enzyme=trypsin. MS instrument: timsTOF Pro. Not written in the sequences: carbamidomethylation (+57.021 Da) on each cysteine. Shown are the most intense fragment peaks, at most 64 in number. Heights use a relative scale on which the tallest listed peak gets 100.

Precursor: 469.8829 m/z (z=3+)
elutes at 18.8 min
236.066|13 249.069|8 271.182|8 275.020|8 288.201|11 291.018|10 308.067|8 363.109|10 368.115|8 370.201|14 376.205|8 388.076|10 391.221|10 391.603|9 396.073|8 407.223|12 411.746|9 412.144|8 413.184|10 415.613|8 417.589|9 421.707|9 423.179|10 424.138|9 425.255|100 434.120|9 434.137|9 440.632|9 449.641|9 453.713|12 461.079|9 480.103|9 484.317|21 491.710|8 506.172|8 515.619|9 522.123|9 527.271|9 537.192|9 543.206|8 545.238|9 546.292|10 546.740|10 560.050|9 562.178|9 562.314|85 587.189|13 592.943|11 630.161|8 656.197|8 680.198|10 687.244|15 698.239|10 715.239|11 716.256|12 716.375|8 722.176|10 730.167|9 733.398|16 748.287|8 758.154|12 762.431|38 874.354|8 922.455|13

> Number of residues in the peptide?
11 residues long.

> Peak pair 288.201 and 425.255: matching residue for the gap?
The separation is 137.054, consistent with histidine (H) at residue mass 137.059.

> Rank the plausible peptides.
QQDNCSLHHLR
Match probability: 0.98
Also possible: none found

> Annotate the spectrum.
288.201 (y2) | 425.255 (y3) | 562.314 (y4) | 715.239 (b6-H2O) | 762.431 (y6) | 922.455 (y7)